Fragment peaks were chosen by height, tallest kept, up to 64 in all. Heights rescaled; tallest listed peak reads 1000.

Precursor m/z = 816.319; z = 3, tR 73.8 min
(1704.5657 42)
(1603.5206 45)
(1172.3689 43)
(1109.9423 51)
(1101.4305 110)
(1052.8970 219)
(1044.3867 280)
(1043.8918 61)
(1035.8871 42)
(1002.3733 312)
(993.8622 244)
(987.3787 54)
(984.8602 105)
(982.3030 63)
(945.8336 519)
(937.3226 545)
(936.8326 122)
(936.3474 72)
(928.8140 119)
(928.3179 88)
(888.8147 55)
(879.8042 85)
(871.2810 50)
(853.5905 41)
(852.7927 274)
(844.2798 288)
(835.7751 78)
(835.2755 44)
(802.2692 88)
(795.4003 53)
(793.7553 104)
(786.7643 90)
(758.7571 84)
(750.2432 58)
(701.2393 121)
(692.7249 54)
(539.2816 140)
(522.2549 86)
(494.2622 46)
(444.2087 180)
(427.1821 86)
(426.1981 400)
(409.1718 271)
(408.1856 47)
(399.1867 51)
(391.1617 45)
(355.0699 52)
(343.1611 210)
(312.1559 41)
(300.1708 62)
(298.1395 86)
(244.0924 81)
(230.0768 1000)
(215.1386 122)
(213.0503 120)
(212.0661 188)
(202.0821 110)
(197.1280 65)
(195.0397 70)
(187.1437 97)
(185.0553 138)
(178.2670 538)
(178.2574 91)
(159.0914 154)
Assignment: DNLTLWTSDTQGDEAEAGEGGEN plus a calcium ion in place of two protons (+37.947 Da), site not determined
Confidence: 40%
Competing matches: none
Neutral mass: 2445.935 Da
Fragment matches:
(1704.5657 42) [y17]
(1603.5206 45) [y16]
(1172.3689 43) [y12]
(1109.9423 51) [none]
(1101.4305 110) [none]
(1052.8970 219) [none]
(1044.3867 280) [none]
(1043.8918 61) [none]
(1035.8871 42) [none]
(1002.3733 312) [none]
(993.8622 244) [none]
(987.3787 54) [none]
(984.8602 105) [none]
(982.3030 63) [y10-H2O]
(945.8336 519) [none]
(937.3226 545) [none]
(936.8326 122) [none]
(936.3474 72) [none]
(928.8140 119) [none]
(928.3179 88) [none]
(888.8147 55) [none]
(879.8042 85) [none]
(871.2810 50) [y9]
(853.5905 41) [none]
(852.7927 274) [none]
(844.2798 288) [none]
(835.7751 78) [none]
(835.2755 44) [none]
(802.2692 88) [none]
(795.4003 53) [none]
(793.7553 104) [none]
(786.7643 90) [none]
(758.7571 84) [none]
(750.2432 58) [none]
(701.2393 121) [none]
(692.7249 54) [none]
(539.2816 140) [b5-H2O]
(522.2549 86) [none]
(494.2622 46) [none]
(444.2087 180) [b4]
(427.1821 86) [b4-NH3]
(426.1981 400) [b4-H2O]
(409.1718 271) [none]
(408.1856 47) [none]
(399.1867 51) [none]
(391.1617 45) [none]
(355.0699 52) [none]
(343.1611 210) [b3]
(312.1559 41) [none]
(300.1708 62) [none]
(298.1395 86) [none]
(244.0924 81) [y2-H2O]
(230.0768 1000) [b2]
(215.1386 122) [none]
(213.0503 120) [b2-NH3]
(212.0661 188) [b2-H2O]
(202.0821 110) [a2]
(197.1280 65) [none]
(195.0397 70) [none]
(187.1437 97) [none]
(185.0553 138) [none]
(178.2670 538) [none]
(178.2574 91) [none]
(159.0914 154) [imm W]

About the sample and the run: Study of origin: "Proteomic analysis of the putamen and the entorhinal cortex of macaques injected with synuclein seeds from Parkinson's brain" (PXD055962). Experimental condition: organism: Papio (baboon). Proteins were subjected to digestion with trypsin. Which instrument and fragmentation? Orbitrap Fusion Lumos and HCD.